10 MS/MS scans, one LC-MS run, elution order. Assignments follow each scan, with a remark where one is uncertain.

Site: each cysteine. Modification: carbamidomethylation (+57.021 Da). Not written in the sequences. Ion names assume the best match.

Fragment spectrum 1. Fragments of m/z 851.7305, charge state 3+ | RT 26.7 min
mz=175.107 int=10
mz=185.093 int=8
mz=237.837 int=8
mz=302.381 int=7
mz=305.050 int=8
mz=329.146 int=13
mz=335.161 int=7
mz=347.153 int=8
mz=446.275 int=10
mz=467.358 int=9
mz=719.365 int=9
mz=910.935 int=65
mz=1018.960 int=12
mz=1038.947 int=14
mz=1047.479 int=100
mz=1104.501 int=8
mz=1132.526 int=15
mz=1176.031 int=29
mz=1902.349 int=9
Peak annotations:
m/z 175.107: a2
m/z 185.093: b2-H2O
m/z 329.146: b4-H2O
m/z 347.153: b4
m/z 446.275: y4
m/z 719.365: y7
m/z 910.935: y17++
m/z 1018.960: y19++
m/z 1038.947: y20-NH3++
m/z 1047.479: y20++
m/z 1132.526: y22++
m/z 1176.031: y23++
Putative IDs:
  TTSGIGSEPNRPSYDSNAASDATVR [probable]
Theoretical neutral mass: 2552.1739 Da; Taxon: Sordaria macrospora; Observed mass: 2552.170 Da

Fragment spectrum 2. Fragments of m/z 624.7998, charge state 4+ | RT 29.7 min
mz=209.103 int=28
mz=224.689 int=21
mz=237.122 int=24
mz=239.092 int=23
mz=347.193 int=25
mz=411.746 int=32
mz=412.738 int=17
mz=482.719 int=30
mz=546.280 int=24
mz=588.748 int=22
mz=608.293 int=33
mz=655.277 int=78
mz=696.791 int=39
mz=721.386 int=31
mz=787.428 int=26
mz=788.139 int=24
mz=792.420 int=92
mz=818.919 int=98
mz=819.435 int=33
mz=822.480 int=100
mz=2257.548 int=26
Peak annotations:
m/z 209.103: b2
m/z 411.746: y7++
m/z 482.719: b8++
m/z 655.277: b11++
m/z 696.791: b12-H2O++
m/z 822.480: y7
Putative IDs:
  HAVFHDQETEDTYTPLQHISK [possible]
Observed mass: 2495.170 Da

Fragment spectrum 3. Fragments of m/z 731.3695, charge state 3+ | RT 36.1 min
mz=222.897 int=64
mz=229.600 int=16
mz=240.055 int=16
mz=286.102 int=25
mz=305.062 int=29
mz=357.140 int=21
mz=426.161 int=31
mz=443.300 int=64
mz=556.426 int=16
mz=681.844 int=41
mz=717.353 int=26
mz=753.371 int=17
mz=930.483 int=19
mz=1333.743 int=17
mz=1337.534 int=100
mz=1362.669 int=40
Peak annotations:
m/z 286.102: b3-H2O
m/z 357.140: b4-H2O
m/z 443.300: y4
m/z 681.844: y12++
m/z 717.353: y13++
m/z 930.483: y8
m/z 1362.669: y12
Putative IDs:
  ESSASIIAAPTAYEQTEPAKK [possible]
Observed mass: 2191.087 Da

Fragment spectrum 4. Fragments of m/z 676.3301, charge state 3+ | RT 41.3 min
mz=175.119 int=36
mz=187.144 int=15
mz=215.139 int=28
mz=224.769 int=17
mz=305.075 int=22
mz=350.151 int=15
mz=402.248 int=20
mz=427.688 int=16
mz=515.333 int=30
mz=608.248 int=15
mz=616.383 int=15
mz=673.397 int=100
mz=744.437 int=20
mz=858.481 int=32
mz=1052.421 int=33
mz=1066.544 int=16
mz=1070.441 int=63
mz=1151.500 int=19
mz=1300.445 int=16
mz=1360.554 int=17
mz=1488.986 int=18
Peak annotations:
m/z 175.119: y1
m/z 215.139: a2
m/z 402.248: y3
m/z 515.333: y4
m/z 616.383: y5
m/z 673.397: y6
m/z 744.437: y7
m/z 858.481: y8
m/z 1052.421: b9-H2O
m/z 1070.441: b9
m/z 1151.500: b10-H2O
Putative IDs:
  EIGPHDYEEVNAGTIVQR [probable]
Theoretical neutral mass: 2025.9756 Da; Taxon: Sordaria macrospora; Observed mass: 2025.968 Da

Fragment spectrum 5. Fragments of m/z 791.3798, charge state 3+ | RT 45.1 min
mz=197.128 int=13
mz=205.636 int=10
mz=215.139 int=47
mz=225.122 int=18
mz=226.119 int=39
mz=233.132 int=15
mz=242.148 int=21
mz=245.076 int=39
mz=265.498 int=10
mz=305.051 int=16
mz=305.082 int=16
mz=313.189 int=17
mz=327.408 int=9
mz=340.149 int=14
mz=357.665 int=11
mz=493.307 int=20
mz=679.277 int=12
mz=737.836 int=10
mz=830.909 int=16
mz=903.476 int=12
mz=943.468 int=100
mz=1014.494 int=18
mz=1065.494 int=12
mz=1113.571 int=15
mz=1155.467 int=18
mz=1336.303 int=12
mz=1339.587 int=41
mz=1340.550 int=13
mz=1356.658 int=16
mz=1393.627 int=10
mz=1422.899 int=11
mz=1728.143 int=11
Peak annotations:
m/z 215.139: a2
m/z 225.122: b2-H2O
m/z 226.119: int. PGA
m/z 340.149: b3-H2O
m/z 493.307: y4
m/z 830.909: y17++
m/z 943.468: y20++
m/z 1065.494: y22++
Putative IDs:
  EIDEPGAGSGHDASTGGLLDAFKK [possible]
Observed mass: 2371.118 Da

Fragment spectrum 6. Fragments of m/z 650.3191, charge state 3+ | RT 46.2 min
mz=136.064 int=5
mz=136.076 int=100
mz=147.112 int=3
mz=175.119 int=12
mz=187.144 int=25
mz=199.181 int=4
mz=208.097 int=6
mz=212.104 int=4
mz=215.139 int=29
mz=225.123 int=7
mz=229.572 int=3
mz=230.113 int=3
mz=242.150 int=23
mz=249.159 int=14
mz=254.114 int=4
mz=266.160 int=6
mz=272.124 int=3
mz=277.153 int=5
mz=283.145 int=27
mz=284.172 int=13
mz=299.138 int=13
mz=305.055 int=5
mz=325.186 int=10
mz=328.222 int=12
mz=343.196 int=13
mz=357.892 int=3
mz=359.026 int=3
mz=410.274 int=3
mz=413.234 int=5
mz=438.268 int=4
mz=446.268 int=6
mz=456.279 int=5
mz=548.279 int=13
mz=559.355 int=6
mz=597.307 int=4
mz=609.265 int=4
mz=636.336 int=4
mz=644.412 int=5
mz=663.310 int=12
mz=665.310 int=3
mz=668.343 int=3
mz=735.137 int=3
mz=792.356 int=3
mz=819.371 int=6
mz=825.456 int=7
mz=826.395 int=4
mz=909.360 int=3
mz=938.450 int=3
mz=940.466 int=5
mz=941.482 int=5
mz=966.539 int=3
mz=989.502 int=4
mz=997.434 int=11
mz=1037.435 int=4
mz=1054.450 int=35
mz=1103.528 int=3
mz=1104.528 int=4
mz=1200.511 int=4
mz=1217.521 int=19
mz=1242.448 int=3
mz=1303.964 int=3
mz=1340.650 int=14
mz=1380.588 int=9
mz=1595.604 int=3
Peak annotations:
m/z 136.076: imm(Y)
m/z 147.112: y1
m/z 187.144: int. TL-CO
m/z 212.104: int. QT-H2O
m/z 215.139: int. TL
m/z 225.123: b2-NH3
m/z 230.113: int. QT
m/z 242.150: b2
m/z 249.159: int. IY-CO
m/z 266.160: y2-H2O
m/z 277.153: int. IY
m/z 284.172: y2
m/z 325.186: b3-H2O
m/z 328.222: int. TLI
m/z 343.196: b3
m/z 438.268: b4-H2O
m/z 456.279: b4
m/z 548.279: y4
m/z 609.265: y10++
m/z 663.310: y5
m/z 997.434: y8
m/z 1037.435: y9-NH3
m/z 1054.450: y9
m/z 1200.511: y10-NH3
m/z 1217.521: y10
m/z 1380.588: y11
Putative IDs:
  LQTLIYYGGNYDTYHK [confident]
Theoretical neutral mass: 1947.9367 Da; Taxon: Sordaria macrospora; Observed mass: 1947.935 Da

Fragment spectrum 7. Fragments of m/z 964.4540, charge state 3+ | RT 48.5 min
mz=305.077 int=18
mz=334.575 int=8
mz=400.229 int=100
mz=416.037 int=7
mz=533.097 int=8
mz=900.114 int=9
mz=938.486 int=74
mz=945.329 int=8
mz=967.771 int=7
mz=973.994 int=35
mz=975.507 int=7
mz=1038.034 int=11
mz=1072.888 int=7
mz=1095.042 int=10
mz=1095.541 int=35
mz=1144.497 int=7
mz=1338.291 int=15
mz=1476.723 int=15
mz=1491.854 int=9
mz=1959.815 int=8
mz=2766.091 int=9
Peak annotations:
m/z 400.229: y3
m/z 938.486: y17++
m/z 973.994: y18++
m/z 1038.034: y19++
m/z 1095.042: y20++
Putative IDs:
  (+42.01)-ADSSDNANQAPAIDETPISPSRPDPQR [possible]
Observed mass: 2890.340 Da

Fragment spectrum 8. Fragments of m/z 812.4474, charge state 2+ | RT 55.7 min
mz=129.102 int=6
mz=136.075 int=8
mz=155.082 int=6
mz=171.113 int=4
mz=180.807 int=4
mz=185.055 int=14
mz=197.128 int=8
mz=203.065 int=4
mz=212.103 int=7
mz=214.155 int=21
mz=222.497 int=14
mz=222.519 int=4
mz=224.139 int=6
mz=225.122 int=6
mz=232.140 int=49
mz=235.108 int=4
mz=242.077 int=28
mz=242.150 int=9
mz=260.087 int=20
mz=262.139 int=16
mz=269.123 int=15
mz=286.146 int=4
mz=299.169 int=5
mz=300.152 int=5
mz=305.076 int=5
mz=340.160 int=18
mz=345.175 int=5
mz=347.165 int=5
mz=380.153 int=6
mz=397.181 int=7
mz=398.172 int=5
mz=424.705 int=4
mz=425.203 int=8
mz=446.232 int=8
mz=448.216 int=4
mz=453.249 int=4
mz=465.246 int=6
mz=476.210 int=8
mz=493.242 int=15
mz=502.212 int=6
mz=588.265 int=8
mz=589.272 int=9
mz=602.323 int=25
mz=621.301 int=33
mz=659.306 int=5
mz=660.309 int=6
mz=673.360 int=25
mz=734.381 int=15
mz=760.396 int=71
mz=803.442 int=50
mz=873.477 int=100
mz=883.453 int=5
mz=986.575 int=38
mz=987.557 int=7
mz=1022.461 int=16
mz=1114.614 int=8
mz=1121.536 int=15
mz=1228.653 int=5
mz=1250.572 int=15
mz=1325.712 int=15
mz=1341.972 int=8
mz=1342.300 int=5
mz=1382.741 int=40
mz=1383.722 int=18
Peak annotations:
m/z 155.082: int. GP
m/z 171.113: int. LG
m/z 212.103: int. PN
m/z 214.155: a2
m/z 224.139: b2-H2O
m/z 225.122: b2-NH3
m/z 232.140: y2
m/z 242.150: b2
m/z 269.123: int. GPN
m/z 299.169: b3
m/z 340.160: int. PNQ
m/z 347.165: y3
m/z 397.181: int. GPNQ
m/z 446.232: y4
m/z 493.242: b5-NH3
m/z 602.323: y6
m/z 621.301: b6-NH3
m/z 673.360: y7
m/z 734.381: b7-NH3
m/z 760.396: y8
m/z 803.442: precursor-H2O++
m/z 873.477: y9
m/z 986.575: y10
m/z 1114.614: y11
m/z 1228.653: y12
m/z 1325.712: y13
m/z 1382.741: y14
Putative IDs:
  QLGPNQILSAGVVDGR [confident]
Theoretical neutral mass: 1622.8740 Da; Taxon: Sordaria macrospora; Observed mass: 1622.880 Da
Further peaks fit a co-eluting peptide: DSGLEVAQYAYYDK, charge 2, m/z 811.37; its peaks: b2 203.065, b3 260.087, y2 262.139, y3 425.203, b5 502.212, y4 588.265

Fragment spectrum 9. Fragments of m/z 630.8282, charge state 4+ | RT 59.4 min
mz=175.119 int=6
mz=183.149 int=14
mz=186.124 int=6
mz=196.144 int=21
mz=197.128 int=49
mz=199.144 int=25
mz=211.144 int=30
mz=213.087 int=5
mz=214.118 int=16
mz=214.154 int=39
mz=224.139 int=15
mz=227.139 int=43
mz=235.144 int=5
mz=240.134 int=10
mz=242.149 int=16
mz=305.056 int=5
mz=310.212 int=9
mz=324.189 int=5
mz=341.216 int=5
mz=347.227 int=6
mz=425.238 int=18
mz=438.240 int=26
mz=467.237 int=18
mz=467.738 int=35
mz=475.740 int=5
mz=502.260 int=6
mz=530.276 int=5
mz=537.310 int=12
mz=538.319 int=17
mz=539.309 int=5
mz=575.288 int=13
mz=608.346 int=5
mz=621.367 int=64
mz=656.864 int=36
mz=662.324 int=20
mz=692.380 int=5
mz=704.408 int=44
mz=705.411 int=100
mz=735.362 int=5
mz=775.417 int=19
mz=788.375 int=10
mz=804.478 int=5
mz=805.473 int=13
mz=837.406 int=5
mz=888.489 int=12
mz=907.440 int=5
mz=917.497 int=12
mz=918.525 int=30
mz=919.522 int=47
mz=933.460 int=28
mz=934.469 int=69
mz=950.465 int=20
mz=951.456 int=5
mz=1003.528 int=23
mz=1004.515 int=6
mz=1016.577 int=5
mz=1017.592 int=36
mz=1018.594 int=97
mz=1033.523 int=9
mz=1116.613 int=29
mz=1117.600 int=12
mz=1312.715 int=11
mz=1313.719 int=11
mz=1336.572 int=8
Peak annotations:
m/z 240.134: b2-H2O
m/z 438.240: y4
m/z 502.260: y9++
m/z 575.288: y5
m/z 608.346: y11++
m/z 656.864: y12++
m/z 662.324: y6
m/z 692.380: y13++
m/z 735.362: b7
m/z 775.417: y7
m/z 888.489: y8
m/z 907.440: b9
m/z 1003.528: y9
m/z 1033.523: b20-NH3++
m/z 1116.613: y10
m/z 1312.715: y12
m/z 1313.719: y12 M+1
Putative IDs:
  EKYVSGAATETAPVIDLLSHGYAK [confident]
Theoretical neutral mass: 2519.2908 Da; Taxon: Sordaria macrospora; Observed mass: 2519.284 Da

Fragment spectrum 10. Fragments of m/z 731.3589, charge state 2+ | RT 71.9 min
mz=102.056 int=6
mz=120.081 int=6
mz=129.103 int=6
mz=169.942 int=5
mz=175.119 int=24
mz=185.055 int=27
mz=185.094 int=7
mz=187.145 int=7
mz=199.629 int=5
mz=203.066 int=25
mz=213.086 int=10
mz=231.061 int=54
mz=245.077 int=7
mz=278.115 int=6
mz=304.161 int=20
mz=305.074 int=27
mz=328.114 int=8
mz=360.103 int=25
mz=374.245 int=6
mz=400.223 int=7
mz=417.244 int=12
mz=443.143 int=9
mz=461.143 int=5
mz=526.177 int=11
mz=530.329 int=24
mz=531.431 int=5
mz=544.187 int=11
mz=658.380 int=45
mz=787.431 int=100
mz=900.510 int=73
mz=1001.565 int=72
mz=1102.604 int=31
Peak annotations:
m/z 102.056: imm(E)
m/z 175.119: y1
m/z 203.066: a2
m/z 231.061: b2
m/z 245.077: int. DE
m/z 304.161: y2
m/z 360.103: b3
m/z 400.223: y3-NH3
m/z 417.244: y3
m/z 443.143: b4-H2O
m/z 461.143: b4
m/z 530.329: y4
m/z 544.187: b5-H2O
m/z 658.380: y5
m/z 787.431: y6
m/z 900.510: y7
m/z 1001.565: y8
m/z 1102.604: y9
Putative IDs:
  DDETTIEQLIER [confident]
Theoretical neutral mass: 1460.6995 Da; Taxon: Sordaria macrospora; Observed mass: 1460.703 Da

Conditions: Derived from Sordaria macrospora. The sample was digested using trypsin. Acquisition details: instrument Q Exactive HF, fragmentation HCD.